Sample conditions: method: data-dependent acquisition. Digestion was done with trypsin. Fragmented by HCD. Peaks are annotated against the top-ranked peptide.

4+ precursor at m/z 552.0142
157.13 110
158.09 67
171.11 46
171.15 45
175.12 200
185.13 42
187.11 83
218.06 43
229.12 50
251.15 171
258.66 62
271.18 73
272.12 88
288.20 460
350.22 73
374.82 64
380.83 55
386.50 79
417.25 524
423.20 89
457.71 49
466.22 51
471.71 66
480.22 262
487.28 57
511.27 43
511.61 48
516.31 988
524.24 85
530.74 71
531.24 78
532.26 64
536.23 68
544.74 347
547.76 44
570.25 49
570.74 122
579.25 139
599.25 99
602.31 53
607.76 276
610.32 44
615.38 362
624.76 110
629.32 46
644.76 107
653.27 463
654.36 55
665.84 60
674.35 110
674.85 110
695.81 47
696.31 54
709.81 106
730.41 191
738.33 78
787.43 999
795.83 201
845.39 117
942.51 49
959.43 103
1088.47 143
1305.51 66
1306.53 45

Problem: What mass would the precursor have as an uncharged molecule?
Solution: Multiplying (m/z − 1.00728) by 4 gives a neutral mass of 2204.028 Da.

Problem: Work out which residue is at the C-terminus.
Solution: It is arginine (R).

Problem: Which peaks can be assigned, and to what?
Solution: y1 +R at 175.12, y2 +I at 288.20, y3 +E at 417.25, y4 +V at 516.31, y4++ at 258.66, y5 +V at 615.38, y6 +D at 730.41, y7 +G at 787.43, b2 +LH at 251.15, b3 +V at 350.22, b4 +H at 487.28, b7 +DEN at 845.39, b7++ at 423.20, b8 +N at 959.43, b8++ at 480.22, b9 +E at 1088.47, b9++ at 544.74, b10++ +C(cam) at 624.76, b11 +G at 1305.51, b11++ at 653.27, b12++ +I at 709.81, b14++ +GD at 795.83, y1-NH3 at 158.09, y2-NH3 at 271.18, b8-NH3++ at 471.71, b9-NH3++ at 536.23, b11-NH3++ at 644.76, precursor-NH3++++ at 547.76, int GI at 171.11, int C(cam)G at 218.06, int VE at 229.12, int GDV at 272.12

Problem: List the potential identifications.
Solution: LHVHDENNEC(cam)GIGDVVEIR
Reliability: 99%